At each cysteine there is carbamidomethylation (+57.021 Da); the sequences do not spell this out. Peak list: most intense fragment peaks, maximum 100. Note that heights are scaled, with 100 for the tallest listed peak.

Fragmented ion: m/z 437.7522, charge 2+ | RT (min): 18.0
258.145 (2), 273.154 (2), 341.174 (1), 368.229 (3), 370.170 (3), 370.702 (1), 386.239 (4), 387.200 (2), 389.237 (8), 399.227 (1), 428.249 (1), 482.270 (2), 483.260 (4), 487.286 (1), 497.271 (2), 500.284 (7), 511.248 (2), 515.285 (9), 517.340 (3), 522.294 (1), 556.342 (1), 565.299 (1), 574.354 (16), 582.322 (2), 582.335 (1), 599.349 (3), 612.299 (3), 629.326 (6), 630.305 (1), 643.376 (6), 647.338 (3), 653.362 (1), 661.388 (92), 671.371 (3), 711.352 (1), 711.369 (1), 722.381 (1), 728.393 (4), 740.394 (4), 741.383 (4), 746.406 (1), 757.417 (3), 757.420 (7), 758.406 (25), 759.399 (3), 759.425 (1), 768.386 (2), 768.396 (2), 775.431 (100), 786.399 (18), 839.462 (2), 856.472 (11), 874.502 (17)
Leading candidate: VNSGKLEK (99%)
Error: -2.4 ppm; Matched intensity: 73%; Backbone bonds with an ion: 7 of 7; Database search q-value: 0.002; Precursor neutral mass: 873.490 Da; Termini: one end was not made by the enzyme; Order taken from the database: none
Identified fragments: 775.431: y7; 661.388: y6; 758.406: y7-NH3; 874.502: precursor; 574.354: y5; 389.237: y3; 757.420: y7-H2O; 643.376: y6-H2O; 728.393: b7; 386.239: internal SGKL; 599.349: b6; 517.340: y4; 258.145: y2-H2O; 387.200: internal NSGK; 582.322: b6-NH3; 273.154: a3; 711.369: b7-NH3; 556.342: y5-H2O; 428.249: internal GKLE

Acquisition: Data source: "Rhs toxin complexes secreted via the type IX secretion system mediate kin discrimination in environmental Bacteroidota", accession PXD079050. Biological source: Chryseobacterium nematophagum. The sample: material: culture supernatant (secreted proteins); genotype: wild type; time: overnight culture; extract: TCA precipitation. Digest: trypsin. The peptides were measured on timsTOF HT.